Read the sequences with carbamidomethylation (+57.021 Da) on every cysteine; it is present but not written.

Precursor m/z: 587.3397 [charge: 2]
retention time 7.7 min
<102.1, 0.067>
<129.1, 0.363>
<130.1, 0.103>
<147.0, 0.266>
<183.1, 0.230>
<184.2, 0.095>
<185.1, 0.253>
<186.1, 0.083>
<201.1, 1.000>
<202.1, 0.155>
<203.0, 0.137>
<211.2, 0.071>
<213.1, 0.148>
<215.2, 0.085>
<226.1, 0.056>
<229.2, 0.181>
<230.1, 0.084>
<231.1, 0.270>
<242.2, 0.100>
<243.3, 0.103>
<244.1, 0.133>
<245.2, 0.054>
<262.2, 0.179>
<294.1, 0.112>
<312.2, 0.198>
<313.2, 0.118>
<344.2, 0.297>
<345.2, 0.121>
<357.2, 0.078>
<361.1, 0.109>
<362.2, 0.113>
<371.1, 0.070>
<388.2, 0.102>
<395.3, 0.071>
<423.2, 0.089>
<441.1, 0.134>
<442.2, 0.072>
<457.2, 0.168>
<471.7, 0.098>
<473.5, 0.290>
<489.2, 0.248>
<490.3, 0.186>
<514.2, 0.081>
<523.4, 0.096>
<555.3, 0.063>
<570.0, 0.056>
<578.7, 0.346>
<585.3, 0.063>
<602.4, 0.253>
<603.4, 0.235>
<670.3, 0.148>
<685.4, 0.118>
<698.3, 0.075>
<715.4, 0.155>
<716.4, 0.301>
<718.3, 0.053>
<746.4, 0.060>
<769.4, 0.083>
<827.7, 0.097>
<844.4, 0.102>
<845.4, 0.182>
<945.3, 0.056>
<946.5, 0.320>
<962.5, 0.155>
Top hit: EVTELIKVDK, 0.99
Modified residues: none | Share of listed intensity explained: 46%
Annotation: y1 at 147.0, y2 at 262.2, y3 at 361.1, y4 at 489.2, y5 at 602.4, y6 at 715.4, y7 at 844.4, y8++ at 473.5, b2 at 229.2, b6 at 685.4, y1-H2O at 129.1, y2-H2O at 244.1, y3-NH3 at 344.2, y5-NH3 at 585.3, b2-H2O at 211.2, b3-H2O at 312.2, b4-H2O at 441.1, b5-NH3 at 555.3, a1 at 102.1, a2 at 201.1, precursor-H2O++ at 578.7

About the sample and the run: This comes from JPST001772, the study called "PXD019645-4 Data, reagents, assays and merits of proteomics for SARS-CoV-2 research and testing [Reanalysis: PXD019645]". Proteins were proteolysed with trypsin. For these measurements the instrument was Orbitrap Fusion Lumos. Fragment m/z values are accurate only to about 0.5.